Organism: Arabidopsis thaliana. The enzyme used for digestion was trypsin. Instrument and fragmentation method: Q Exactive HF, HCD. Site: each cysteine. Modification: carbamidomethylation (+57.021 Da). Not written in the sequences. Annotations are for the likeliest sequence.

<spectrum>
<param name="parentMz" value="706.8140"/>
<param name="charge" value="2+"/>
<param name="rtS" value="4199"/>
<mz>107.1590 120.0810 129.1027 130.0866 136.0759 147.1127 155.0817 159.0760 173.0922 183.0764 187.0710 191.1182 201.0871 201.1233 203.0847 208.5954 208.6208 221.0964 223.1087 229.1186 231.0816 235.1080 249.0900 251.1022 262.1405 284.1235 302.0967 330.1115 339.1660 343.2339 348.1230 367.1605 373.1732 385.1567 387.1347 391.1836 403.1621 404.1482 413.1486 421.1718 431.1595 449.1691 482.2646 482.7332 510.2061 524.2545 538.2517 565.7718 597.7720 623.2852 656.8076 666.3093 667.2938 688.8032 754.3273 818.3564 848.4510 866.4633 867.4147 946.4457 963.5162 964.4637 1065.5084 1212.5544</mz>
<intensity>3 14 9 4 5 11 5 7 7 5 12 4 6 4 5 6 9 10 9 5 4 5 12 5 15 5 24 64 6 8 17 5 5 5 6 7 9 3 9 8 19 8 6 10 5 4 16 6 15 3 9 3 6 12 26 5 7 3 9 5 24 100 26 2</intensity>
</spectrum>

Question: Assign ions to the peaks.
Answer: y1+ +K (147.1127); y2+ +D (262.1405); y3+ +E (391.1836); y4+ +F (538.2517); y5+ +E (667.2938); y6+ +S (754.3273); y7+ +L (867.4147); y8+ +P (964.4637); y8++ (482.7332); y9+ +T (1065.5084); y10+ +M(+15.99) (1212.5544); b2+ +EA (201.0871); b3+ +M(+15.99) (348.1230); b4+ +T (449.1691); y1-H2O+ (129.1027); y1-NH3+ (130.0866); y3-H2O+ (373.1732); y8-H2O+ (946.4457); y9-H2O++ (524.2545); y10-H2O++ (597.7720); b2-H2O+ (183.0764); b3-CH4SO+ (284.1235); b3-H2O+ (330.1115); b4-H2O+ (431.1595); a2+ (173.0922); internal LS (201.1233); internal M(+15.99)T-CO (221.0964); internal M(+15.99)T-H2O (231.0816); internal M(+15.99)T (249.0900); imm F (120.0810)

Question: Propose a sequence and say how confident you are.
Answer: EAM(+15.99)TPLSEFEDK (prob. 99%)

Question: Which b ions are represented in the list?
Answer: b2, b3 and b4.

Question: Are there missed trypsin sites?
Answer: It has none.